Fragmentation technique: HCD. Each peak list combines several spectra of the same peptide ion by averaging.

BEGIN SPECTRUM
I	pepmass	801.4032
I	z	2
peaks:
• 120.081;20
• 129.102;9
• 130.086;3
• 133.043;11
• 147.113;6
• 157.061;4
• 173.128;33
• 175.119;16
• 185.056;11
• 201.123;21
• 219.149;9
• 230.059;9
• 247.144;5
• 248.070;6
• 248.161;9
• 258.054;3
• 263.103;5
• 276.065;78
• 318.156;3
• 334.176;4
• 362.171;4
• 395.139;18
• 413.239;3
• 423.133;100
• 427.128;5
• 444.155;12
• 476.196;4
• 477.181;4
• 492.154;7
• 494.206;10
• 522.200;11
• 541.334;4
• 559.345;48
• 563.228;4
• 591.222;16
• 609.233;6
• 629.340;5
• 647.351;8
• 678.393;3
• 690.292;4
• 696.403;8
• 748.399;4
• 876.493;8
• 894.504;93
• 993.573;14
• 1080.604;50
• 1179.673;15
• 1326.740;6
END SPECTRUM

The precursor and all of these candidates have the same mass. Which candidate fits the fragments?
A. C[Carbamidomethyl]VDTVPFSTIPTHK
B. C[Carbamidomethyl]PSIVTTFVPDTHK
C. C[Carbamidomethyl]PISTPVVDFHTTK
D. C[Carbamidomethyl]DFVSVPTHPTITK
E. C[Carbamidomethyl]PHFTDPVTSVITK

C[Carbamidomethyl]DFVSVPTHPTITK, listed as D. Matches (b and y ions) = 3 for A, 2 for B, 2 for C, 13 for D and 3 for E.

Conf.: near certain, 99%
Annotation: imm(F) (120.081); y1-H2O (129.102); y1-NH3 (130.086); a1 (133.043); y1 (147.113); internal FV-CO (219.149); internal FV (247.144); a2 (248.070); y2 (248.161); b2-H2O (258.054); internal DF (263.103); b2 (276.065); internal FVS (334.176); internal DFV (362.171); a3 (395.139); internal PTIT (413.239); b3 (423.133); a4 (494.206); b4 (522.200); y5-H2O (541.334); y5 (559.345); b5-H2O (591.222); b5 (609.233); internal PTHPTI (647.351); y6-H2O (678.393); b6-H2O (690.292); y6 (696.403); y8-H2O (876.493); y8 (894.504); y9 (993.573); y10 (1080.604); y11 (1179.673); y12 (1326.740)